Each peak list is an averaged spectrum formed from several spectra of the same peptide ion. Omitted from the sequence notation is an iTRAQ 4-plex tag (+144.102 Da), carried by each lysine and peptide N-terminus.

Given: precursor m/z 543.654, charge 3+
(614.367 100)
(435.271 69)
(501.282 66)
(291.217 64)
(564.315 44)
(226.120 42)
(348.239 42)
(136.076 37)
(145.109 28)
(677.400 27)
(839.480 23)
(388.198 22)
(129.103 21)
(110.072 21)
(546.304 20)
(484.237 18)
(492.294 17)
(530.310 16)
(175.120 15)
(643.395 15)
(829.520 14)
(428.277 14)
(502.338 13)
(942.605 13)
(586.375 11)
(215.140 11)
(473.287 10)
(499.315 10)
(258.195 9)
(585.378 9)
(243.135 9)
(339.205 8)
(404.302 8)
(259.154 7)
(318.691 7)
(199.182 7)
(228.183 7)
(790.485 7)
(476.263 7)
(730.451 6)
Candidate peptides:
* NELLPQILESGK (prob. 99%)
Mods: only the fixed ones
Molecular formula: C67[13C]6H125N17[15N]2O22
Bonds covered: 10 of 11
Residues the ladder does not order: P5-Q6
Matched peaks: 291.217 -> y1, 348.239 -> y2, 435.271 -> y3, 564.315 -> y4, 677.400 -> y5, 339.205 -> y5(2+), 790.485 -> y6, 259.154 -> b1, 388.198 -> b2, 501.282 -> b3, 614.367 -> b4, 839.480 -> b6, 546.304 -> y4-H2O, 473.287 -> a3, 586.375 -> a4, 215.140 -> int(EL-CO), 226.120 -> int(PQ), 243.135 -> int(EL), 145.109 -> whole tag

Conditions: Sample source (organism): Plasmodium falciparum. MS/MS fragmentation: HCD.